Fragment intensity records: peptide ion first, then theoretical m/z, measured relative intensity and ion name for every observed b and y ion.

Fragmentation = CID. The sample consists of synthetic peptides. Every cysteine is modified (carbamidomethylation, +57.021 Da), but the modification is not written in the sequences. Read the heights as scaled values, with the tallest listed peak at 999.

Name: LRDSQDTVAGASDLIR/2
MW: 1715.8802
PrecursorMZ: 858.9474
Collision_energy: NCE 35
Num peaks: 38
270.192 23 b2
288.203 22 y2
385.219 98 b3
401.287 330 y3
451.259 11 y9²⁺
458.230 9 b8²⁺
472.251 16 b4
516.314 25 y4
522.259 8 b10²⁺
559.296 6 y11²⁺
600.310 55 b5
601.294 25 b12²⁺
603.346 54 y5
623.325 10 y12²⁺
658.807 17 b13²⁺
674.383 29 y6
715.337 912 b6
715.350 912 b14²⁺
724.355 11 y14²⁺
731.405 138 y7
771.892 25 b15²⁺
802.405 224 y15²⁺
802.442 224 y8
816.385 43 b7
901.510 92 y9
915.453 64 b8
986.490 91 b9
1002.558 999 y10
1043.512 27 b10
1114.549 53 b11
1117.585 102 y11
1201.581 25 b12
1245.643 31 y12
1316.608 556 b13
1332.675 184 y13
1429.692 83 b14
1447.702 104 y14
1542.776 123 b15

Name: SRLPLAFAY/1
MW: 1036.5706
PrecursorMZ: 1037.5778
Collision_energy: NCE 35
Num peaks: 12
357.224 137 b3
400.187 30 y3
454.277 13 b4
471.224 41 y4
567.361 129 b5
584.308 39 y5
638.398 162 b6
681.361 296 y6
785.467 265 b7
794.445 178 y7
856.504 999 b8
950.546 70 y8

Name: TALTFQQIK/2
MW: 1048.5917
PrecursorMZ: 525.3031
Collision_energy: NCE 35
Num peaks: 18
147.113 1 y1
173.092 128 b2
260.197 34 y2
286.176 165 b3
332.195 5 y5²⁺
387.224 150 b4
388.255 114 y3
439.261 771 y7²⁺
474.779 18 y8²⁺
516.314 999 y4
534.292 22 b5
662.351 42 b6
663.382 400 y5
764.430 645 y6
790.409 33 b7
877.514 497 y7
903.493 202 b8
948.551 3 y8

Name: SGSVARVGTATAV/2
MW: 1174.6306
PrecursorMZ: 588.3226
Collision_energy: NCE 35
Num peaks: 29
189.123 69 y2
232.093 15 b3
290.171 128 y3
329.188 10 b7²⁺
331.161 41 b4
361.208 67 y4
402.198 72 b5
408.222 2 b9²⁺
423.246 1 y9²⁺
443.741 29 b10²⁺
462.256 129 y5
472.780 54 y10²⁺
494.265 342 b11²⁺
516.296 127 y11²⁺
519.277 120 y6
529.783 999 b12²⁺
544.807 8 y12²⁺
558.299 178 b6
618.346 108 y7
657.368 261 b7
714.389 189 b8
774.447 140 y8
815.437 170 b9
845.484 226 y9
886.474 412 b10
944.552 21 y10
987.522 280 b11
1031.584 6 y11
1058.559 46 b12

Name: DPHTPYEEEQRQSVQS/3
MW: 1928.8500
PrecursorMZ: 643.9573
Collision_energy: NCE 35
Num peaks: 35
213.087 3 b2
226.100 1 b4²⁺
234.108 63 y2
333.177 15 y3
350.146 2 b3
356.158 2 b6²⁺
416.717 1 y7²⁺
420.209 21 y4
420.680 21 b7²⁺
451.194 7 b4
485.201 20 b8²⁺
545.760 9 y9²⁺
548.246 16 b5
548.267 16 y5
549.722 37 b9²⁺
613.752 31 b10²⁺
691.802 69 b11²⁺
691.813 69 y11²⁺
704.369 14 y6
711.310 10 b6
740.339 1 y12²⁺
755.831 151 b12²⁺
790.863 101 y13²⁺
799.348 234 b13²⁺
832.427 14 y7
840.352 208 b7
848.882 999 b14²⁺
859.392 10 y14²⁺
907.919 2 y15²⁺
912.911 297 b15²⁺
961.470 2 y8
969.395 10 b8
1090.512 1 y9
1098.438 6 b9
1226.496 1 b10

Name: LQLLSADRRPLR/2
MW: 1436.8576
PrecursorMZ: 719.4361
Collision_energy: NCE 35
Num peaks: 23
242.150 39 b2
288.203 10 y2
355.234 80 b3
385.256 141 y3
442.265 27 y7²⁺
449.261 17 b8²⁺
468.318 65 b4
485.781 38 y8²⁺
527.312 22 b9²⁺
541.357 196 y4
542.323 63 y9²⁺
555.350 58 b5
575.838 38 b10²⁺
626.387 59 b6
697.458 999 y5
741.414 294 b7
812.485 12 y6
897.515 44 b8
970.554 4 y8
1053.616 96 b9
1083.638 10 y9
1150.669 2 b10
1263.753 116 b11